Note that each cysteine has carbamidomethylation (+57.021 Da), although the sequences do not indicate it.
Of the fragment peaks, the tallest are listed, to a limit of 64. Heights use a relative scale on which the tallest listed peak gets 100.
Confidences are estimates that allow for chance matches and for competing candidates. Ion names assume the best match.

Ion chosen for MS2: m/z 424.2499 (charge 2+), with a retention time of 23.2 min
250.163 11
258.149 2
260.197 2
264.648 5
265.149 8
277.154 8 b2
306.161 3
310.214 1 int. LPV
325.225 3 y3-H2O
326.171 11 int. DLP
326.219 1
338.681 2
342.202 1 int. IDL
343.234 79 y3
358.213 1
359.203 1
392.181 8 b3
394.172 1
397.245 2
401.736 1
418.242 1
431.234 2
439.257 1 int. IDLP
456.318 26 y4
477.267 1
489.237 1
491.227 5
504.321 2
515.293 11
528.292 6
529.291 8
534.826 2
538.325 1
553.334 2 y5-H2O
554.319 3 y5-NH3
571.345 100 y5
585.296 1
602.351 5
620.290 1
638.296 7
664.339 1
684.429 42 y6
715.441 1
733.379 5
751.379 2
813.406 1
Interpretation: YIDLPVK - confident
Mods: none
Chemical formula: C41H66N8O11
Mass error: +0.2 ppm
Backbone bonds with an ion: 4 of 6
Protein match: Hypoxanthine phosphoribosyltransferase (hpt, Q1D299)
Position in protein: 56-62
Taxon: Myxococcus xanthus
Neutral mass: 846.485 Da
Order not fixed by the main ion series: P5-K7

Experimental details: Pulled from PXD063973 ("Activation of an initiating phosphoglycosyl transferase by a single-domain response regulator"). Sample source (organism): Myxococcus xanthus DK 1622. Experimental condition: strain: DK1622 background; material: cells. Protease used: trypsin. Data were collected with HCD fragmentation on Orbitrap Exploris 480.